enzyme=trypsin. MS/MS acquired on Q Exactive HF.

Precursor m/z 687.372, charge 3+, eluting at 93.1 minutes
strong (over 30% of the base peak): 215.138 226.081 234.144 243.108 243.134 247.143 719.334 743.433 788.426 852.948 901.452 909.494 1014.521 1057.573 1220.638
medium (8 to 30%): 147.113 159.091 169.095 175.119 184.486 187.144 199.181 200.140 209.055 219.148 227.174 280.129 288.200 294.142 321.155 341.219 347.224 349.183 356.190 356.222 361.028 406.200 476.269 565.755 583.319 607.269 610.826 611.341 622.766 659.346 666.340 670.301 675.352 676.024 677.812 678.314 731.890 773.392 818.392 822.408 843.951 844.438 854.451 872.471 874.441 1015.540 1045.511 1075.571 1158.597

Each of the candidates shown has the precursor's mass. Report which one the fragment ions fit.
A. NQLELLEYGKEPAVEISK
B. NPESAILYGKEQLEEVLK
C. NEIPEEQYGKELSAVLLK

Candidate A, NQLELLEYGKEPAVEISK. The b and y ion matches total 17 for A, 1 for B and 2 for C.

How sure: 0.99
Annotated peaks: 147.113 -> y1 | 169.095 -> PA internal | 199.181 -> LL-CO internal | 215.138 -> LE-CO internal | 226.081 -> b2-NH3 | 227.174 -> LL internal | 234.144 -> y2 | 243.108 -> b2 | 243.134 -> LE internal | 347.224 -> y3 | 349.183 -> YGK internal | 356.190 -> b3 | 476.269 -> y4 | 610.826 -> y11^2 | 659.346 -> b11^2 | 666.340 -> y12-H2O^2 | 675.352 -> y12^2 | 731.890 -> y13^2 | 743.433 -> y7 | 788.426 -> y14^2 | 843.951 -> y15-H2O^2 | 844.438 -> y15-NH3^2 | 852.948 -> y15^2 | 854.451 -> y8-H2O | 872.471 -> y8 | 909.494 -> y16^2 | 1057.573 -> y10 | 1220.638 -> y11